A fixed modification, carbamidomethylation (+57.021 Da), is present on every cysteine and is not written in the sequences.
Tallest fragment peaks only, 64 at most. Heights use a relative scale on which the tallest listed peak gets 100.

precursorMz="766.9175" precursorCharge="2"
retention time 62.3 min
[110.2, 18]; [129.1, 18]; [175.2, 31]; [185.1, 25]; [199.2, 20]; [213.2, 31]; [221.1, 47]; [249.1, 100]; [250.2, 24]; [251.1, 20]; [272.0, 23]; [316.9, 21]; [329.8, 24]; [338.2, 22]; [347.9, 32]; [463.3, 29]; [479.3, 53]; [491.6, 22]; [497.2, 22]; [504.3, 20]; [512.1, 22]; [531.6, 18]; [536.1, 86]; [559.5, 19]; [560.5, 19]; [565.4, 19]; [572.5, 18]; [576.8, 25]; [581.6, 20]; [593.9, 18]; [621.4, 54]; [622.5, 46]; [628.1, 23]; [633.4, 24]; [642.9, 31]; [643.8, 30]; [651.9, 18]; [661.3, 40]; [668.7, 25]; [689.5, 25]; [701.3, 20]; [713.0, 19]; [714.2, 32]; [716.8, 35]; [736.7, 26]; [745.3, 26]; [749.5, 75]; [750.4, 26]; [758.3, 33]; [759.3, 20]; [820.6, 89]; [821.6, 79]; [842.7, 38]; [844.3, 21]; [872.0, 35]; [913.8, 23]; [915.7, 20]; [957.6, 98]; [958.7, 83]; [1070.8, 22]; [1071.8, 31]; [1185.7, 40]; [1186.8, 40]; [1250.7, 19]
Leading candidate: TFVDLHAQGLIYR, confident, 99%
Calculated mass: 1531.8147 Da; Precursor mass error: +3.7 ppm; Matched intensity: 40%; Bond coverage: 9 of 12; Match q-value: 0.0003; Protein: Valine--tRNA ligase (valS, A0AAX3WGP4); Species: Methylorubrum extorquens; Observed mass: 1531.820 Da
Peak annotations: imm(H) 110.2, y1 175.2, a2 221.1, b2 249.1, y2 338.2, b4 463.3, y8^2+ 479.3, y9^2+ 536.1, y5 621.4, y11^2+ 642.9, y6 749.5, y6 isotope 750.4, parent-H2O^2+ 758.3, y7 820.6, y8 957.6, y9 1070.8, y10 1185.7

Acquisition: The material is from Methylorubrum extorquens PA1. Conditions of this sample: strain: PA1; material: bacterial cells. Peptides were produced with trypsin as the protease. The mass spectrometer used was Orbitrap Fusion, with HCD as the fragmentation method. Low-resolution MS/MS; allow 0.5 m/z on fragment masses.